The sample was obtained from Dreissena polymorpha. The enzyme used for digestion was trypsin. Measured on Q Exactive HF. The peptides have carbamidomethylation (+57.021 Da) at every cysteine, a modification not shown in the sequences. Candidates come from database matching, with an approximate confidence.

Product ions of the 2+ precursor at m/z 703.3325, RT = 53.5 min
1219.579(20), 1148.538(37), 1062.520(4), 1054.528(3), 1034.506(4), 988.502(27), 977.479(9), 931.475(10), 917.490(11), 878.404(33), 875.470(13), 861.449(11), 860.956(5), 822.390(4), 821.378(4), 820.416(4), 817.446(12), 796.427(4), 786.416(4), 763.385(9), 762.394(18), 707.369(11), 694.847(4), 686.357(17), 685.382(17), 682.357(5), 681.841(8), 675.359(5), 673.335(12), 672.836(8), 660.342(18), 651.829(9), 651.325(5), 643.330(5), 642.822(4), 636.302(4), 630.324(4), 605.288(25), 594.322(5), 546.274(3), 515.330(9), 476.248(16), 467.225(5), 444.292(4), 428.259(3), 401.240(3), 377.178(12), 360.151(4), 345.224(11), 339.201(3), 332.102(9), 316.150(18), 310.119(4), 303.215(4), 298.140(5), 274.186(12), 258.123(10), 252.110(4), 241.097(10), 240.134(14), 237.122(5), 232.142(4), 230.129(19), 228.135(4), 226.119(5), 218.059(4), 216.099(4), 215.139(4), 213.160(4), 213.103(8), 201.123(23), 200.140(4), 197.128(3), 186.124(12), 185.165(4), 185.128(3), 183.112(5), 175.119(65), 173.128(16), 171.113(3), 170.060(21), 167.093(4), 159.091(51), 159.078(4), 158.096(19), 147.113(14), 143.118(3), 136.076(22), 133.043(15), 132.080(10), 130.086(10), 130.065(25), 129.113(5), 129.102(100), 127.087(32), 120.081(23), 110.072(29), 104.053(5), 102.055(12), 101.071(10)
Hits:
- WACGNLVEVSDR - confident, 99%
Mods: only the fixed ones; Chemical formula: C59H92N18O20S; Monoisotopic mass: 1404.6456 Da; Precursor mass error: +3.4 ppm; Share of listed intensity explained: 31%; Backbone bonds with an ion: 9 of 11; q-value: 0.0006; Source protein: Superoxide dismutase copper/zinc binding domain-containing protein (DPMN_165304, A0A9D4EWW4); Residues: 733-744; Species: Dreissena polymorpha; Precursor neutral mass: 1404.650 Da
Fragment matches:
ion	m/z
imm(E)	102.06
imm(R)	129.11
imm(C(cam))	133.04
imm(W)	159.09
y1	175.12
a2	230.13
b2	258.12
internal EVS-H2O	298.14
internal EVS	316.15
internal CGN	332.10
y3-NH3	360.15
y3	377.18
y4	476.25
y5	605.29
y7	817.45
y8	931.48
y9	988.50
y10	1148.54
y11	1219.58